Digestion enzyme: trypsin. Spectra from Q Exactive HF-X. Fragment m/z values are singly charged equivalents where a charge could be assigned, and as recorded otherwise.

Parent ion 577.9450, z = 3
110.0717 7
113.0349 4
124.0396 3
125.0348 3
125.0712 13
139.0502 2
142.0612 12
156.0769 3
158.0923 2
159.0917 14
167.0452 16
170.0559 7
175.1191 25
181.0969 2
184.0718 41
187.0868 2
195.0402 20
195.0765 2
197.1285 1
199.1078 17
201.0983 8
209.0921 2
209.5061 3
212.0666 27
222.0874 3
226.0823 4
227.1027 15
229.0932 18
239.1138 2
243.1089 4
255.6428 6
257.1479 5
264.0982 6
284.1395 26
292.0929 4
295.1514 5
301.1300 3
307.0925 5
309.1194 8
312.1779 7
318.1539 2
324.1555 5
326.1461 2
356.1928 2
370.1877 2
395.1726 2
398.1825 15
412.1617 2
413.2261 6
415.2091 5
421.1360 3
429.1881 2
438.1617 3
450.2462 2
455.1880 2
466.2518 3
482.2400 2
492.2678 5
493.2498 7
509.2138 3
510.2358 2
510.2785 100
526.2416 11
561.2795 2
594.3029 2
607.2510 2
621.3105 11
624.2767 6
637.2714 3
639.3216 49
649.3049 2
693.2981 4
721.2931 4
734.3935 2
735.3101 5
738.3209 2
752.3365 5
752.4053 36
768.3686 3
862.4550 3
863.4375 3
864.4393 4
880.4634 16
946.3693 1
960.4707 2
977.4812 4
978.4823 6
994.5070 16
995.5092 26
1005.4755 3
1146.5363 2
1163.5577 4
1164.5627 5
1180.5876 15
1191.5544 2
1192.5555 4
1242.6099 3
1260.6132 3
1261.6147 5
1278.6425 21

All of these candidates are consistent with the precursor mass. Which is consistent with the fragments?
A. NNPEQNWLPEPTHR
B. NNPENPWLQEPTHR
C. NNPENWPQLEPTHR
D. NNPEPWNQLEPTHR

D.

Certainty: high
Fragment annotation: 110.07 -> imm. H, 158.09 -> y1-NH3, 159.09 -> imm. W, 175.12 -> y1, 181.10 -> PT-H2O internal, 199.11 -> PT internal, 201.10 -> a2, 209.09 -> PE-H2O internal, 212.07 -> b2-NH3, 227.10 -> PE internal, 229.09 -> b2, 239.11 -> TH internal, 243.11 -> NQ internal, 255.64 -> y4++, 284.14 -> PW internal, 295.15 -> y2-NH3, 301.13 -> WN internal, 309.12 -> b3-NH3, 312.18 -> y2, 324.16 -> PEP internal, 326.15 -> b3, 356.19 -> NQL internal, 398.18 -> PWN internal, 413.23 -> y3, 429.19 -> WNQ internal, 438.16 -> b4-NH3, 455.19 -> b4, 492.27 -> y4-H2O, 493.25 -> y4-NH3, 510.24 -> PEPW internal, 510.28 -> y4, 526.24 -> PWNQ internal, 621.31 -> y5-H2O, 624.28 -> PEPWN internal, 639.32 -> y5, 721.29 -> b6-NH3, 734.39 -> y6-H2O, 738.32 -> b6, 752.34 -> PEPWNQ internal, 752.41 -> y6, 768.37 -> PWNQLE internal, 862.46 -> y7-H2O, 863.44 -> y7-NH3, 880.46 -> y7, 977.48 -> y8-NH3, 994.51 -> y8, 1163.56 -> y9-NH3, 1164.56 -> y9-NH3 13C, 1180.59 -> y9, 1260.61 -> y10-NH3